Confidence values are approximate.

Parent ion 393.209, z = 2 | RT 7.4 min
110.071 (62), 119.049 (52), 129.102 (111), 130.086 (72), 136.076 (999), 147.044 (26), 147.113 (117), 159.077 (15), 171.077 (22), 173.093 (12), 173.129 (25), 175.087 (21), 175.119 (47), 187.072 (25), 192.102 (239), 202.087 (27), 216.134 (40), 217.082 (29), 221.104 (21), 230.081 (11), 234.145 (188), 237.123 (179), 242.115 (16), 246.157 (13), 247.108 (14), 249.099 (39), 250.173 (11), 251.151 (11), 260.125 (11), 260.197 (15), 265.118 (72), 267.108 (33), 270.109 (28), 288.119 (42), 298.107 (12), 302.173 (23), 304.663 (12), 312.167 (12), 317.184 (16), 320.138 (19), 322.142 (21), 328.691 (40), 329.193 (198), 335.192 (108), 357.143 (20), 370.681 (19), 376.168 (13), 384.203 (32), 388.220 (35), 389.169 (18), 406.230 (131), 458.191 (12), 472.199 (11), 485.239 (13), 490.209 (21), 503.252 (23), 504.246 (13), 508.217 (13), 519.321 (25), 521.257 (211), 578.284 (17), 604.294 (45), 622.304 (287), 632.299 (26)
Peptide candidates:
  EHASTLK, probable
Molecular formula: C33H56N10O12
Monoisotopic mass: 784.4079 Da
Matched intensity: 14%
Peak annotations: {"110.07": "imm. H", "129.10": "y1-H2O", "130.09": "y1-NH3", "147.11": "y1", "249.10": "b2-H2O", "260.20": "y2", "267.11": "b2", "320.14": "b3-H2O", "328.69": "y6(2+)", "384.20": "prec-H2O(2+)", "508.22": "b5-H2O", "519.32": "y5"}
Apparently also in the isolation window: YTDATSK, 2+, precursor 393.19. Ions: y2 234.15, b2 265.12, y3 335.19, y4 406.23, y5 521.26, y6 622.30

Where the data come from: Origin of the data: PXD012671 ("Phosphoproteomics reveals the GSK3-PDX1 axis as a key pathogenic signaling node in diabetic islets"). The study covers Homo sapiens and Mus musculus. Sample details: material: pancreatic islets. Proteins were proteolysed with trypsin. Instrument: Q Exactive; fragmentation: HCD.